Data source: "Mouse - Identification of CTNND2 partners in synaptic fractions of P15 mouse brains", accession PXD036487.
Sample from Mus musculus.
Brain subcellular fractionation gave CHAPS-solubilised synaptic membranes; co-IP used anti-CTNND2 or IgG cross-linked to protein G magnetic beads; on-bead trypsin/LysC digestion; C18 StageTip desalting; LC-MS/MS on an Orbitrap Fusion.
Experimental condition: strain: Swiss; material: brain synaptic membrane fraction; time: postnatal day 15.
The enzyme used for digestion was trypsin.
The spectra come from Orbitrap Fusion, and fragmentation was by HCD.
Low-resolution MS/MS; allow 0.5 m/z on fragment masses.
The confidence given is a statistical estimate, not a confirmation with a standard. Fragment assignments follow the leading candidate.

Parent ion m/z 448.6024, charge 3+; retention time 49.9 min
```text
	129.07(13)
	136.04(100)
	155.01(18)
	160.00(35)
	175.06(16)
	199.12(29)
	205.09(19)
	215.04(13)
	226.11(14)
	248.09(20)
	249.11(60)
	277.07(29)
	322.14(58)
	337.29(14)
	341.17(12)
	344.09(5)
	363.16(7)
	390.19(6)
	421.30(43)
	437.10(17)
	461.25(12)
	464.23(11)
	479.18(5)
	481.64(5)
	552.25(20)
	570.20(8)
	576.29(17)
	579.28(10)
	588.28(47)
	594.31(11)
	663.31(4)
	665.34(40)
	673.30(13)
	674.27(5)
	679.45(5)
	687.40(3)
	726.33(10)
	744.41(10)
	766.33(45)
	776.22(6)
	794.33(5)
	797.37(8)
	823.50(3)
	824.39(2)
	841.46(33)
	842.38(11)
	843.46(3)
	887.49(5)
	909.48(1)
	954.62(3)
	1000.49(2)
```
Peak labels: [(248.09, "y2"), (363.16, "y3"), (588.28, "y5"), (687.40, "y6"), (344.09, "y6++"), (744.41, "y7"), (841.46, "y8"), (421.30, "y8++"), (954.62, "y9"), (277.07, "b2"), (390.19, "b3"), (129.07, "y1-H2O"), (570.20, "y5-H2O"), (726.33, "y7-H2O"), (823.50, "y8-H2O"), (249.11, "a2 or y7+++"), (136.04, "imm(Y)"), (824.39, "y8-H2O M+1"), (842.38, "y8 M+1")]
Putative peptide: LYIIPGVPKDTK
Probability correct: 99%
Molecular formula: C64H106N14O17
Mass error: -0.5 ppm
Intensity explained: 46%
Cleavages seen: 8 of 11
Organism: Mus musculus